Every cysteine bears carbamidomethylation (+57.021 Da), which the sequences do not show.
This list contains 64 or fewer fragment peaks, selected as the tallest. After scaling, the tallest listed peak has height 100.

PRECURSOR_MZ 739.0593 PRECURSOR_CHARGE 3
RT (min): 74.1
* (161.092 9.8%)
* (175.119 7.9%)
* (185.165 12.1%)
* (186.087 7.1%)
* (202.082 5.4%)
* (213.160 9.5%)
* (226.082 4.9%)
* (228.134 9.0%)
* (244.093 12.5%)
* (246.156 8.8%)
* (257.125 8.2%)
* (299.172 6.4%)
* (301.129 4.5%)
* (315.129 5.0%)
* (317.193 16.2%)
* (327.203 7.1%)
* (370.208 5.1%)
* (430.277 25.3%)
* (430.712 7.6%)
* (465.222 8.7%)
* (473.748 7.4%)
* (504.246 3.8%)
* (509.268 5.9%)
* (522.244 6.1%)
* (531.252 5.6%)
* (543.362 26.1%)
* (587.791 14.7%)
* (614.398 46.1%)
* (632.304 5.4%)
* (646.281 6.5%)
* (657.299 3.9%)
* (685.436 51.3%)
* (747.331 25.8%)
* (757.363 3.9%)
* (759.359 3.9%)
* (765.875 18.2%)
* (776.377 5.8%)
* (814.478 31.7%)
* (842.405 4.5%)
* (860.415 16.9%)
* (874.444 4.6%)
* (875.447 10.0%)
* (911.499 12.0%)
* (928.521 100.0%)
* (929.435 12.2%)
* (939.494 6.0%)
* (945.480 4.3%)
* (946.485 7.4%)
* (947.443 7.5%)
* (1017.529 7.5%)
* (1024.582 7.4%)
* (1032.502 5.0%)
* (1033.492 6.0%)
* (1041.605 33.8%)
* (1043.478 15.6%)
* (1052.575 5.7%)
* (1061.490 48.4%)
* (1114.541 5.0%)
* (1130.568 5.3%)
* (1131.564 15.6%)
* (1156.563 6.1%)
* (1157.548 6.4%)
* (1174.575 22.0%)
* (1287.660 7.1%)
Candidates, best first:
#1 TPGFTGADLSNLLNEAAILAAR [98%]
Modifications: none | Theoretical neutral mass: 2214.1644 Da | Mass error: -3.8 ppm | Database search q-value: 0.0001 | From protein: ATP-dependent zinc metalloprotease FtsH 3 (ftsH3, P72991) | Residues: 362-383 | Taxon: Synechocystis sp. | Measured neutral mass: 2214.156 Da | Order not fixed by the main ion series: T1-T5, G6-A7
Fragment ions: 928.521 (y(9)); 685.436 (y(7)); 1061.490 (b(11)); 614.398 (y(6)); 1041.605 (y(10)); 814.478 (y(8)); 543.362 (y(5)); 747.331 (b(8)); 430.277 (y(4)); 1174.575 (b(12)); 860.415 (b(9)); 317.193 (y(3)); 1043.478 (b(11)-H2O); 244.093 (NE internal); 929.435 (b(10)-H2O); 911.499 (y(9)-NH3); 228.134 (a(3)); 246.156 (y(2)); 175.119 (y(1)); 947.443 (b(10)); 1024.582 (y(10)-NH3); 1287.660 (b(13)); 1157.548 (b(12)-NH3); 1156.563 (b(12)-H2O); 1033.492 (a(11)); 202.082 (SN internal); 632.304 (b(7)); 315.129 (NEA internal); 226.082 (NE-H2O internal); 842.405 (b(9)-H2O); 504.246 (b(5))
Probably co-isolated: LVNWDFVAANLAAA, charge 2, m/z 737.89; its peaks: 161.092 (y(2)); 213.160 (b(2)); 327.203 (b(3)); 874.444 (b(7)); 945.480 (b(8)); 1130.568 (b(10))

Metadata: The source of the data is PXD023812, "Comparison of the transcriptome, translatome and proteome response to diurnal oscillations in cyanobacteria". The sample comes from Synechocystis sp. PCC 6803 substr. GT-I. Sample conditions: strain: PCC 6803 substrain GT-I; material: cells; medium: BG-11; setting: turbidostat photobioreactor, artificial day-night light regime, 7% CO2. Proteolysis was carried out with trypsin. Fragment spectra were generated by HCD and measured on Q Exactive HF.